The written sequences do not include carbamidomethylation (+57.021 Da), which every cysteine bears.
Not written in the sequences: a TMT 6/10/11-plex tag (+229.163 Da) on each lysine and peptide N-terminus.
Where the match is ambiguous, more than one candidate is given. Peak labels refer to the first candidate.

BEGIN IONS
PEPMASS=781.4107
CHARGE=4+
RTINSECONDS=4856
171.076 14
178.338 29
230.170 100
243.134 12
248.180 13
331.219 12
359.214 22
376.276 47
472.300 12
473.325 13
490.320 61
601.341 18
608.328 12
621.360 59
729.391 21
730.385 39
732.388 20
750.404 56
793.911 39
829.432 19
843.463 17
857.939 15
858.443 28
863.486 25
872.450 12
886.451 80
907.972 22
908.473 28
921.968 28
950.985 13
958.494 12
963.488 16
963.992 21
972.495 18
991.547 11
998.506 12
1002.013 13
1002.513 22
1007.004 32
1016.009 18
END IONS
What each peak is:
y_1+ 376.276
y_2+ 490.320
y_3+ 621.360
y_4+ 750.404
y_5+ 863.486
y_6+ 991.547
b_1+ 359.214
b_2+ 472.300
b_3+ 601.341
b_4+ 730.385
b_5+ 843.463
b_8++ 608.328
b_10++ 729.391
b_11++ 793.911
b_12++ 829.432
y_4-H2O+ 732.388
a_1+ 331.219
int. LE 243.134
tag ion 230.170
Best candidate: ELEEISERLEEASGATSAQIEMNK
Confidence: strong, 90%
Elemental formula: C125[13C]8H222N32[15N]2O49S
Error: +9.0 ppm
Bond coverage: 15 of 23
Protein's organism: Homo sapiens
Neutral mass: 3121.614 Da
Order not fixed by the main ion series: S6-R8, L9-E10, S13-A18

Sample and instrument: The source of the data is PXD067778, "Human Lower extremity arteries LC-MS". The biological source of the sample is Homo sapiens. Sample conditions: material: lower extremity artery. The protease here was trypsin. Run on TripleTOF 5600, fragmented with HCD.